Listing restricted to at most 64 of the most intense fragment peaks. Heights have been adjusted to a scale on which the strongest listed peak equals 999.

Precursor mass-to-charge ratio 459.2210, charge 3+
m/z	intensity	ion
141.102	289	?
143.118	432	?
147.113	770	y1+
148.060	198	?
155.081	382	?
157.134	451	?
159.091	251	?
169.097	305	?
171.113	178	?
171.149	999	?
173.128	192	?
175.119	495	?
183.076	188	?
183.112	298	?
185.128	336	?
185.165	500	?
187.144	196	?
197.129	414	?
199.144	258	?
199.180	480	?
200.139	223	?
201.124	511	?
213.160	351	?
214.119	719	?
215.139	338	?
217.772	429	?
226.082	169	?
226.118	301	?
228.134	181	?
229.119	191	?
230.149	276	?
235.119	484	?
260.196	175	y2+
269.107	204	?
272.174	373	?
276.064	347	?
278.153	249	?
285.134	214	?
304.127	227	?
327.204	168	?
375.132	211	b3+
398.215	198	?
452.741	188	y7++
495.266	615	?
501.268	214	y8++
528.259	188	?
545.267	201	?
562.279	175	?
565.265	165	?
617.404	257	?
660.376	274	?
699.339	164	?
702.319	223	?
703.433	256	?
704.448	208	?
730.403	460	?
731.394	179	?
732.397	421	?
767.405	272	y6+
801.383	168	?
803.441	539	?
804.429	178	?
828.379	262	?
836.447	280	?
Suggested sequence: VC(cam)DPHMNVYLK, probability 90%
Modifications: carbamidomethylation on C2
Elemental formula: C60H94N16O17S2
Theoretical neutral mass: 1374.6424 Da
Bonds covered: 5 of 10
Protein match: Bis(5'-adenosyl)-triphosphatase ENPP4 (ENPP4, A2VDP5)
Position in protein: 286-296
Species: Bos taurus
Neutral mass: 1374.641 Da

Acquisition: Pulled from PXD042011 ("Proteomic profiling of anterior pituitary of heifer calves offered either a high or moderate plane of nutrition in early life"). The sample originates from Bos taurus. Sample conditions: material: anterior pituitary; time: 21 weeks of age. The peptides come from proteins digested with trypsin. Spectra were recorded on Q Exactive HF using HCD fragmentation.